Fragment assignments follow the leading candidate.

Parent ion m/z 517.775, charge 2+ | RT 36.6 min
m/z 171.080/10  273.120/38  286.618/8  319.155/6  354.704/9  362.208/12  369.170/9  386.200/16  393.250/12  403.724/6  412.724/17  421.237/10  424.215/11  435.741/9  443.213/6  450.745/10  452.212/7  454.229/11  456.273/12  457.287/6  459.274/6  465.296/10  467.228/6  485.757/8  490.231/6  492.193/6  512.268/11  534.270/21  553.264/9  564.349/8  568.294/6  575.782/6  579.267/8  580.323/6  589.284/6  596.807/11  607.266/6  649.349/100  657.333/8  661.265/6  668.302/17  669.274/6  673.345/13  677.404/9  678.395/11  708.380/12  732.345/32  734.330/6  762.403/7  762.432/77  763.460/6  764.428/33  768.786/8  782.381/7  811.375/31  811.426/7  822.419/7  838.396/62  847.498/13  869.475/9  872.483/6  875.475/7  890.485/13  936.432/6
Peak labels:
| m/z | ion |
|---|---|
| 362.208 | y3 |
| 649.349 | y5 |
| 762.432 | y6 |
| 890.485 | y7 |
| 273.120 | b3 |
| 386.200 | b4 |
| 673.345 | b6 |
| 869.475 | b8 |
What it could be: {"SGQLMRPVF": "98%"}
Molecular formula: C46H75N13O12S
Theoretical neutral mass: 1033.5379 Da
Matched intensity: 31%
Cleavages seen: 5 of 8
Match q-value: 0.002
From protein: NADP-dependent malic enzyme (CCNA_02704, A0A0H3CCV7)

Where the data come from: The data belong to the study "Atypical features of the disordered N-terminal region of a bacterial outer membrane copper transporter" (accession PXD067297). The sample comes from Caulobacter vibrioides NA1000. Experimental condition: strain: NA1000; medium: PYE. Digestion enzyme: trypsin. Acquisition was done on timsTOF Pro.